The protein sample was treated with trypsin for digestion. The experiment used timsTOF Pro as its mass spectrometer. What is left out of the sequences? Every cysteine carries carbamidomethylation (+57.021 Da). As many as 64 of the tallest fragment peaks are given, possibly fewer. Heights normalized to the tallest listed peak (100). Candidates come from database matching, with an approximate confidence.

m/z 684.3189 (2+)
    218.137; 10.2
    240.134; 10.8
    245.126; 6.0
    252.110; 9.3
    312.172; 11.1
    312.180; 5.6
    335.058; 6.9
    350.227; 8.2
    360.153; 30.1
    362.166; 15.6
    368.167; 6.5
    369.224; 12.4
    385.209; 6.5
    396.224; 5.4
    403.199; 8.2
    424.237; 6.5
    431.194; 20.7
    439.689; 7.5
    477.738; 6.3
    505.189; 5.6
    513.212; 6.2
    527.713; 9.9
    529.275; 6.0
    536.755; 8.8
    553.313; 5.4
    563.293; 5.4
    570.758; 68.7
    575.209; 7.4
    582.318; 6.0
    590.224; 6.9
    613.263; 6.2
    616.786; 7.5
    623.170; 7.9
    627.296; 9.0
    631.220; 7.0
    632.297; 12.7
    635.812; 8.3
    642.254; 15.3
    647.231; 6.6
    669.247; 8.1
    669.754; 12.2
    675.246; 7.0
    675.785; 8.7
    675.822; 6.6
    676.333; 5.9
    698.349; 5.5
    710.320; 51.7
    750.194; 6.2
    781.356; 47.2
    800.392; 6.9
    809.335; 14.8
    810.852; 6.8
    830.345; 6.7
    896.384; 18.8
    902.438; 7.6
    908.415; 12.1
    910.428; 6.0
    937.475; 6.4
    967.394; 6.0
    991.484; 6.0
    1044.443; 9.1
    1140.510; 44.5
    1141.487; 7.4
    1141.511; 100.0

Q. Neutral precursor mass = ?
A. 1366.623 Da, i.e. (m/z − 1.00728) × 2.

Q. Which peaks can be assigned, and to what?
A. 312.180: y2+, 613.263: y5+, 710.320: y6+, 781.356: y7+, 896.384: y8+, 1140.510: y10+, 570.758: y10++, 627.296: y11++, 439.689: y8-H2O++, 360.153: int. PFD, 431.194: int. PFDA

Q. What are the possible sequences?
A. NLPFDAPGEDHR
Probability correct: 99%

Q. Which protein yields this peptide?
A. Succinyl-CoA:coenzyme A transferase (CCNA_03840, A0A0H3CG62), residues 239 to 250.

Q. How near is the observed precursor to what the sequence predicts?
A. The calculated m/z is 684.3206, so the error is -2.4 ppm.